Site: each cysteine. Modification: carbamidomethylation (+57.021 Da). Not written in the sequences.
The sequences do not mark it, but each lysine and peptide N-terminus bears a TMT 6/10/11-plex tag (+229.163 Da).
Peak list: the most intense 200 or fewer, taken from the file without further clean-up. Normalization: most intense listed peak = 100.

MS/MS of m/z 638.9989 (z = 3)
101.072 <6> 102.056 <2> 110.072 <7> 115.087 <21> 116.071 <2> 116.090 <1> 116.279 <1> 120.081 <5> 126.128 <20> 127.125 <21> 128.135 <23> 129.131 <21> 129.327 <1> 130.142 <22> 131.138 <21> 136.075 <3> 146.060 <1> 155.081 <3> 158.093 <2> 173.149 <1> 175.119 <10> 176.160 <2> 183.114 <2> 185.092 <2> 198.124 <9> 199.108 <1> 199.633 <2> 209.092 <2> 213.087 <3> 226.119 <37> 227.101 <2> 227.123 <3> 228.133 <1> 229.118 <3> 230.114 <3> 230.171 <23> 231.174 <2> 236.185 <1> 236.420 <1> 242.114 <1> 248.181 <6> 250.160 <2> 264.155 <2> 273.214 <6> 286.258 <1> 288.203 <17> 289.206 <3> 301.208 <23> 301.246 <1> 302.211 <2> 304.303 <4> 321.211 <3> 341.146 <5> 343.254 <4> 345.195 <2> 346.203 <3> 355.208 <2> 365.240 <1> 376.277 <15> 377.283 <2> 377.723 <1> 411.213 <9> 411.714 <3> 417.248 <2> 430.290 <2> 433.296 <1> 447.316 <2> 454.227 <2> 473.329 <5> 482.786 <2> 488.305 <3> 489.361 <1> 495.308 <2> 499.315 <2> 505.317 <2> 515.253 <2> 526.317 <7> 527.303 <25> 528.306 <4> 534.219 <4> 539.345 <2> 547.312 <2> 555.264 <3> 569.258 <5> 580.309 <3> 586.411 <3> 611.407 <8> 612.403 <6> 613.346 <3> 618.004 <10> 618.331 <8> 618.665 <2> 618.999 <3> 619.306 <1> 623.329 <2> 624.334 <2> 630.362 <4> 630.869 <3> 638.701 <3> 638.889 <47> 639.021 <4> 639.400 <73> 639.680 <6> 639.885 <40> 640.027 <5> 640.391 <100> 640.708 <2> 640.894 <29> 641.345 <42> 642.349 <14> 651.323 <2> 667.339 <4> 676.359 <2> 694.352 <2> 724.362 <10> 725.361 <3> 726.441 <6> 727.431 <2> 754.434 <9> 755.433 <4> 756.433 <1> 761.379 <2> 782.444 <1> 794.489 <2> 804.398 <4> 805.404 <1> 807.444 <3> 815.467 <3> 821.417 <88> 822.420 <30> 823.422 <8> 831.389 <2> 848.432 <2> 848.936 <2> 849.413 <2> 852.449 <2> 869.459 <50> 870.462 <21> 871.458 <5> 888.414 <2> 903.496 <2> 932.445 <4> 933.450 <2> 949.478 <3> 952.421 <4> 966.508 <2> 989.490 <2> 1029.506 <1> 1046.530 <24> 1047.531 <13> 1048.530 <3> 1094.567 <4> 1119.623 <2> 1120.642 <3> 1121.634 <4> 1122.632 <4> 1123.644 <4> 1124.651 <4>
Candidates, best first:
- APENIDPQPGSYEIR - very strong, 99%
Modified residues: only the fixed ones
Precursor error: +3.3 ppm
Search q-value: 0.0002
Order taken from the database: P2-E3
Peak assignments: imm(Q) = 101.07, imm(E) = 102.06, reporter = 126.13, reporter = 127.13, reporter = 128.14, reporter = 129.13, reporter = 130.14, reporter = 131.14, imm(Y) = 136.08, int(PG) = 155.08, y1-NH3 = 158.09, y1 = 175.12, int(DP-CO) = 185.09, int(PQ-CO) = 198.12, int(PE-CO) = 199.11, int(PE-H2O) = 209.09, int(DP) = 213.09, int(PQ) = 226.12, int(PE) = 227.10, int(PQ) iso1 = 227.12, int(NI) = 228.13, int(ID) = 229.12, tag ion = 230.17, tag ion iso1 = 231.17, int(PGS) = 242.11, a1 = 273.21, y2 = 288.20, y2 iso1 = 289.21, b1 = 301.21, b1 iso1 = 302.21, int(PEN) = 341.15, y7(2+) = 411.21, y7(2+) iso1 = 411.71, y3 = 417.25, int(PENI) = 454.23, a3 = 499.32, y9-NH3(2+) = 515.25, b3 = 527.30, b3 iso1 = 528.31, int(PGSYE) = 534.22, int(PENID) = 569.26, y4 = 580.31, b4-H2O = 623.33, b4 = 641.35, b4 iso1 = 642.35, y5 = 667.34, y6 = 724.36, y6 iso1 = 725.36, b5 = 754.43, b5 iso1 = 755.43, b5 iso2 = 756.43, y7-NH3 = 804.40, y7-NH3 iso1 = 805.40, y7 = 821.42, y7 iso1 = 822.42, y7 iso2 = 823.42, b6 = 869.46, b6 iso1 = 870.46, b6 iso2 = 871.46, y8-NH3 = 932.45, y8-NH3 iso1 = 933.45, y8 = 949.48, b7 = 966.51, y9-NH3 = 1029.51, y9 = 1046.53, y9 iso1 = 1047.53, y9 iso2 = 1048.53, b8 = 1094.57

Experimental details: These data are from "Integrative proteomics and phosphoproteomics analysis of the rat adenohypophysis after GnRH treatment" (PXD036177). Material from Rattus norvegicus was analysed. Sample conditions: material: adenohypophysis; multiplexed conditions: negative control and GnRH (gonadorelin) treated. Protease used: trypsin. Instrument: Q Exactive HF; fragmentation: HCD.